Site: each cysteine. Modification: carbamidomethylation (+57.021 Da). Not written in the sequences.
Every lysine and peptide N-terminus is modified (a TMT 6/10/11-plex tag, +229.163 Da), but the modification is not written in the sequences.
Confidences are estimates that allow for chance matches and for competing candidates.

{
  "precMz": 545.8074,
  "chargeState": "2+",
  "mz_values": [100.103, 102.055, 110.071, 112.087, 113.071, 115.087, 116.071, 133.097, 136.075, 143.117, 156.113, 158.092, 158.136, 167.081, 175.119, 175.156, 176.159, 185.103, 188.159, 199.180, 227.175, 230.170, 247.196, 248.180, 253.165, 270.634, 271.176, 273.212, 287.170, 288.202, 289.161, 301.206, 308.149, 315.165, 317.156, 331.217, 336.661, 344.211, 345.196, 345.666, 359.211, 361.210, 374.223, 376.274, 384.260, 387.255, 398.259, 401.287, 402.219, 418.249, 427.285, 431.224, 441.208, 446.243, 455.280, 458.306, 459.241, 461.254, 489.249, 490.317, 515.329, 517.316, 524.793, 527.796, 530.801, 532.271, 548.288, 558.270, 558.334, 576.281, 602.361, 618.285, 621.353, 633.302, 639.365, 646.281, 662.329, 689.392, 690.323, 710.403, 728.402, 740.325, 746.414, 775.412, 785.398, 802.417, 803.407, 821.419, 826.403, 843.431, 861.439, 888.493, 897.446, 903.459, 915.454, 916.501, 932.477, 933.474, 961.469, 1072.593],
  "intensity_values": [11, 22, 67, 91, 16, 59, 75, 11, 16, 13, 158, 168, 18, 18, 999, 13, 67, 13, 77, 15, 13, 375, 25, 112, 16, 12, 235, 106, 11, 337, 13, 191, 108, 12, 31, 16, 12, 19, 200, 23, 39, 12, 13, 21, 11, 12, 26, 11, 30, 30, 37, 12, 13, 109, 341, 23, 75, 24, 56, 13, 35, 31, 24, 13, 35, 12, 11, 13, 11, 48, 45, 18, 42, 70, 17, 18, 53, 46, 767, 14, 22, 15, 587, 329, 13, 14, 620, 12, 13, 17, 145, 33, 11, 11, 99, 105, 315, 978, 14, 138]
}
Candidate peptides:
1. DGSSGGIIR (confidence 0.99)
Formula: C42[13C]4H80N13[15N]O16
Monoisotopic mass: 1089.5981 Da
Error: +1.9 ppm
Matched intensity: 55%
Backbone bonds with an ion: 8 of 8
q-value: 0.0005
From protein: Proteasome subunit beta (NEMVEDRAFT_v1g101124, A7S1L2)
Species: Nematostella vectensis
Fragment matches: Imm-R-NH3 112.087 | y1-NH3 158.092 | y1 175.119 | II-CO internal 199.180 | II internal 227.175 | whole tag 230.170 | y2-NH3 271.176 | y2 288.202 | SGGI internal 315.165 | b1 345.196 | a2 374.223 | y3-NH3 384.260 | y3 401.287 | b2 402.219 | y4 458.306 | a3 461.254 | b3 489.249 | y5 515.329 | a4 548.288 | b4-H2O 558.270 | b4 576.281 | y6 602.361 | b5 633.302 | a6 662.329 | y7 689.392 | b6 690.323 | y8-H2O 728.402 | y8 746.414 | a7 775.412 | b7-H2O 785.398 | b7 803.407

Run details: Species: Nematostella vectensis. Recorded for this sample: material: decellularized mesoglea (extracellular matrix). For digestion, trypsin was used. MS used: Q Exactive.